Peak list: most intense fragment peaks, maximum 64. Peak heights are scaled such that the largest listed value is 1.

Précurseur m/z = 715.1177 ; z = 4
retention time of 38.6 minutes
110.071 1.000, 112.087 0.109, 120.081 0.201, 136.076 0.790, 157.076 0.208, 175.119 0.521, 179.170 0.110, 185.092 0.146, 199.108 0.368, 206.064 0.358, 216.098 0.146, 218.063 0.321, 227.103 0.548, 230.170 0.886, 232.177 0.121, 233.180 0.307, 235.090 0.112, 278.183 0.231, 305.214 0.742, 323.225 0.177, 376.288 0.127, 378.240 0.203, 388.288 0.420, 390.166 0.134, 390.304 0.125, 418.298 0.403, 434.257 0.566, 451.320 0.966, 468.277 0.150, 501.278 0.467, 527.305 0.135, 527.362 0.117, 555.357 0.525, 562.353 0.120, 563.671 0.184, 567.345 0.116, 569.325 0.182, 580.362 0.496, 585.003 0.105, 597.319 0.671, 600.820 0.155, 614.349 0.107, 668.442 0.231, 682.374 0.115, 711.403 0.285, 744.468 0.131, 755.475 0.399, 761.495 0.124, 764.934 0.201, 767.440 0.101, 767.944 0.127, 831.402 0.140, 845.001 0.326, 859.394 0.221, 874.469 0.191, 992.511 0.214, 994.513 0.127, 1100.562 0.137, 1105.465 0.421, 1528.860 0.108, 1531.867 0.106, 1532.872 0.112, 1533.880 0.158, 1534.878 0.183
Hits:
  (tmtpro)-LHISPSNM(ox)TNQNTNEYLEK(tmtpro) - very likely, 90%
PTMs: a TMTpro tag on the N-terminus, oxidation on M8 and a TMTpro tag on K19 | Molecular formula: C110[13C]14H199N29[15N]4O41S | Theoretical neutral mass: 2856.4573 Da | Protein: Histone deacetylase 1 (HDAC1, Q13547) | Location: 343-361 | Precursor neutral mass: 2856.442 Da
Marked peaks:
  110.071 Imm-H
  136.076 Imm-Y
  278.183 b_2++
  305.214 whole tag
  378.240 b_4++
  390.304 a_1
  418.298 b_1
  451.320 y_1
  527.305 b_7++
  527.362 a_2
  555.357 b_2
  562.353 y_2-H2O
  580.362 y_2
  600.820 b_8++
  668.442 b_3
  755.475 b_4

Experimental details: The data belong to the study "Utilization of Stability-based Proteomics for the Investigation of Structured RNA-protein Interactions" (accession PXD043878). Taxon: Homo sapiens. Recorded for this sample: strain: LNCaP; material: nuclear lysate. Proteins were subjected to digestion with trypsin. Acquisition: HCD on Orbitrap Exploris 480.